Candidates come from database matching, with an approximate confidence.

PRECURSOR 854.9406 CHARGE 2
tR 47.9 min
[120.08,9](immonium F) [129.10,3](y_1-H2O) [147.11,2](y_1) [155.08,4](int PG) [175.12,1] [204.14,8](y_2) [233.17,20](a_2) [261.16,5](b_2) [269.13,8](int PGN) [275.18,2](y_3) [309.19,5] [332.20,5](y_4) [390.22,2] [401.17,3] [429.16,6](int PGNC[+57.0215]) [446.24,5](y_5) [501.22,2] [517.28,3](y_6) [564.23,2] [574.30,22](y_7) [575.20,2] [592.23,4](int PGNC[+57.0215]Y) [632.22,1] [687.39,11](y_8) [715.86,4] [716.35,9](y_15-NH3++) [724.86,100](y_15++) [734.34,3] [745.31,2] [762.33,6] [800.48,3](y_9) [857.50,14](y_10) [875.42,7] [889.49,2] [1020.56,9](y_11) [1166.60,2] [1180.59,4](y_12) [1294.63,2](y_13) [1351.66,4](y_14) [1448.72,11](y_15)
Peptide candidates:
- FIPGNC[+57.0215]YGLIGANGAGK: 0.99
Formula: C76H117N21O22S
Precursor mass error: +15.4 ppm
Matched intensity: 86%
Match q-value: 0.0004
Neutral mass: 1707.867 Da
Stretches of unproven order: F1-I2

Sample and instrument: Sample details: material: bacterial cells; medium: meat simulation medium; time: exponential growth phase. Peptides were produced with trypsin as the protease. Spectra were recorded on Q Exactive HF-X using HCD fragmentation.